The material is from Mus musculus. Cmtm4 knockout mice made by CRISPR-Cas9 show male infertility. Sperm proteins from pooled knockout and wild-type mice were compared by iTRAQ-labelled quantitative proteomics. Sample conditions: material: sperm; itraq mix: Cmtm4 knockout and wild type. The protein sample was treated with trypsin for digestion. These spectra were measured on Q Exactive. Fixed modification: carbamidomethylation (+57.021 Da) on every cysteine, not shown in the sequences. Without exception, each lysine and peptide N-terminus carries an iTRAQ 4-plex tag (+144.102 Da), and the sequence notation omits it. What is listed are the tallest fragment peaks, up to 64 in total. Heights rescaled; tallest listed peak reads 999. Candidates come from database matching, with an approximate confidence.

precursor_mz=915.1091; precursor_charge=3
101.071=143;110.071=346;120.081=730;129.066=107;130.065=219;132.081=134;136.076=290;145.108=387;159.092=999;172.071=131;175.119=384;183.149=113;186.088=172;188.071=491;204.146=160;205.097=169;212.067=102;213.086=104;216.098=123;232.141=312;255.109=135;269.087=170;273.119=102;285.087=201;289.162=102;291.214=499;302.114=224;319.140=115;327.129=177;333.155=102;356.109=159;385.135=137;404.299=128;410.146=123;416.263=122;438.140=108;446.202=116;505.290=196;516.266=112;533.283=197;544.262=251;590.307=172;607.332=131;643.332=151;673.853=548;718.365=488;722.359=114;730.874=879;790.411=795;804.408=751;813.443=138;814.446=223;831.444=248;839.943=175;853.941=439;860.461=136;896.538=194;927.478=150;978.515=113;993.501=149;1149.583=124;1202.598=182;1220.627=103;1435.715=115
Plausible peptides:
1. SGPFGQIFRPDNFVFGQSGAGNNW, probability 0.99
Monoisotopic mass: 2742.3061 Da
Share of listed intensity explained: 58%
Backbone bonds with an ion: 14 of 23
Measured neutral mass: 2742.305 Da
Fragment matches: 159.092 (immonium W) | 730.874 (b12(2+)) | 804.408 (b13(2+)) | 120.081 (immonium F) | 673.853 (b11(2+)) | 718.365 (b6) | 853.941 (b14(2+)) | 145.108 (intact tag) | 232.141 (b1) | 831.444 (b7) | 302.114 (y2-NH3) | 533.283 (b4) | 505.290 (a4) | 327.129 (int. PDN) | 186.088 (int. GQ) | 590.307 (b5) | 205.097 (y1) | 204.146 (a1) | 927.478 (b15(2+)) | 101.071 (immonium Q) | 813.443 (b7-H2O) | 255.109 (int. GQS-H2O) | 172.071 (int. GN) | 607.332 (b10-H2O(2+)) | 216.098 (int. QS) | 319.140 (y2) | 722.359 (b12-NH3(2+)) | 978.515 (b8) | 129.066 (int. GA) | 213.086 (int. PD) | 273.119 (int. GQS) | 289.162 (b2) | 333.155 (int. FGQ)